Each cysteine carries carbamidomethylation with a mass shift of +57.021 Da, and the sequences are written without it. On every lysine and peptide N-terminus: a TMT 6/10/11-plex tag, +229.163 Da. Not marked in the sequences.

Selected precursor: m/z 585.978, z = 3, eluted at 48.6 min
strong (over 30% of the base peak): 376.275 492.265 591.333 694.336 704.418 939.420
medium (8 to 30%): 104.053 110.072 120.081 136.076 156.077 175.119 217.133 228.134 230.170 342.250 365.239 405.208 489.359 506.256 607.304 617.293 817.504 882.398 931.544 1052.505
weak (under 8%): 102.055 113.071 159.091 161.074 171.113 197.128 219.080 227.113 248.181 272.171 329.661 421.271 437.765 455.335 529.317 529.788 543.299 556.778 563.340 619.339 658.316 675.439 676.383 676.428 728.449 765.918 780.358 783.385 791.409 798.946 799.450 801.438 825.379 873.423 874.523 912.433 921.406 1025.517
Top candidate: FDVIIGGMSTTTER (confidence 99%)
Mods: only the fixed ones
Molecular formula: C73[13C]4H127N18[15N]O25S
Explained intensity: 66%
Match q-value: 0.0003
Stretches of unproven order: F1-D2, T12-E13
Interpreted peaks:
- y1, 175.119
- y3, 405.208
- y4, 506.256
- y5, 607.304
- y6, 694.336
- y7, 825.379
- y8, 882.398
- y9, 939.420
- y10, 1052.505
- b2, 492.265
- b3, 591.333
- b4, 704.418
- b5, 817.504
- b6, 874.523
- b7, 931.544
- y9-H2O, 921.406
- a3, 563.340
- int(IG), 171.113
- int(MS), 219.080
- int(IGG), 228.134
- immonium E, 102.055
- immonium M, 104.053
- immonium F, 120.081
- cleaved tag, 230.170

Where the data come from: The biological material was derived from Oceanidesulfovibrio marinus. Sample details: run type: fraction series; strain: CS1; material: cells. The sample was digested using trypsin. Instrument: Q Exactive Plus; fragmentation: HCD.